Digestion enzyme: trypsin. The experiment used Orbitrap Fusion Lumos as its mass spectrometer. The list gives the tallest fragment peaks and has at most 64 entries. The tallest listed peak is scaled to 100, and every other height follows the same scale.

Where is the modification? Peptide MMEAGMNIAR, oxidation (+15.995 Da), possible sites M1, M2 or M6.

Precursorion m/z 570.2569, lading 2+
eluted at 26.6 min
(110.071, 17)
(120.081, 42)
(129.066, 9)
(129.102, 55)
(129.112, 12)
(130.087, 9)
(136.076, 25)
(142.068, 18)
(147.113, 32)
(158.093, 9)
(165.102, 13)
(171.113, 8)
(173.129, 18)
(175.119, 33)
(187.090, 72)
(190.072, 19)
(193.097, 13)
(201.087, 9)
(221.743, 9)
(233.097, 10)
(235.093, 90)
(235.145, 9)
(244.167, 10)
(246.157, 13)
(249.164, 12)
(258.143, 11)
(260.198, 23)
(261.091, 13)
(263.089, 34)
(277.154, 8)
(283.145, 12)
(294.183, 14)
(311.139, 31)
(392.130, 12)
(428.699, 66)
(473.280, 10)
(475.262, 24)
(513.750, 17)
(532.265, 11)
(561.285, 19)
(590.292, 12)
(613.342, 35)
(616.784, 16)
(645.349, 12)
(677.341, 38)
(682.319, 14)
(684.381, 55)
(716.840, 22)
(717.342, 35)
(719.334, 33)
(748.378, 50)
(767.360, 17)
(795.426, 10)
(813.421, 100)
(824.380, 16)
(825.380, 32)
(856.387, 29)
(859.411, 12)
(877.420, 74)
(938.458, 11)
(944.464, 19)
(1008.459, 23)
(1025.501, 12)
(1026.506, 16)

Judged by y6 at 677.341, y7 at 748.378 and y8 at 877.420, the fit is to M6 and not to M2. A fit to y6 at 677.341, y7 at 748.378 and y8 at 877.420 is obtained with M6 and not with M1. site: M6 | peptide: MMEAGM(ox)NIAR.

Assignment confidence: 99%
Explained peaks: 813.421 y8-CH4SO | 235.093 a2 | 877.420 y8 | 684.381 y7-CH4SO | 748.378 y7 | 677.341 y6 | 613.342 y6-CH4SO | 263.089 b2 | 175.119 y1 | 1008.459 y9 | 944.464 y9-CH4SO | 246.157 y2 | 859.411 y8-H2O | 392.130 b3 | 473.280 y4 | 158.093 y1-NH3